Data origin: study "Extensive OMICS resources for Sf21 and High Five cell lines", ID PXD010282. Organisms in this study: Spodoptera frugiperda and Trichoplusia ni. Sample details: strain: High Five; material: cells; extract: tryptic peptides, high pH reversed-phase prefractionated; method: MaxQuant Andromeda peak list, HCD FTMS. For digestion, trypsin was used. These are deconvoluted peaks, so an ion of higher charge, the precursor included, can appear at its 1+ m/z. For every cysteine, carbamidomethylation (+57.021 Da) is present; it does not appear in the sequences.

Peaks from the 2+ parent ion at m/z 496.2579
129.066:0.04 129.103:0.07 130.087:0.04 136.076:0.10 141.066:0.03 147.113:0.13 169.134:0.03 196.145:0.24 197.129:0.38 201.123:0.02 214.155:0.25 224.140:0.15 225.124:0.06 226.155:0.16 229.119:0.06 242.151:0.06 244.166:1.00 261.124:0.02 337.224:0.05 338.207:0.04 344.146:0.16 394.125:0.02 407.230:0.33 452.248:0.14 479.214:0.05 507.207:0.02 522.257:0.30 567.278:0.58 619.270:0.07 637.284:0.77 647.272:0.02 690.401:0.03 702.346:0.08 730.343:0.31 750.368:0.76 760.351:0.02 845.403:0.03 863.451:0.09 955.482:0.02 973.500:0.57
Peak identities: {"y1": 147.113, "y2": 244.166, "y3": 407.230, "y4": 522.257, "y5": 637.284, "y6": 750.368, "y7": 863.451, "b2": 242.151, "b7": 845.403, "y1-H2O": 129.103, "y1-NH3": 130.087, "y2-H2O": 226.155, "y5-H2O": 619.270, "b2-H2O": 224.140, "b2-NH3": 225.124, "b3-H2O": 337.224, "b3-NH3": 338.207, "b4-H2O": 452.248, "b5-H2O": 567.278, "b6-H2O": 730.343, "a2": 214.155, "internal-LD-CO": 201.123, "internal-LD": 229.119, "internal-YP": 261.124, "internal-LDD": 344.146, "internal-DDY": 394.125, "internal-LDDY": 507.207, "immonium Y": 136.076}
Putative IDs: {"QLLDDYPK": "99%"}
Modifications: none
Chemical formula: C45H70N10O15
Calculated mass: 990.5022 Da
Share of listed intensity explained: 79%
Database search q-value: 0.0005
Order taken from the database: none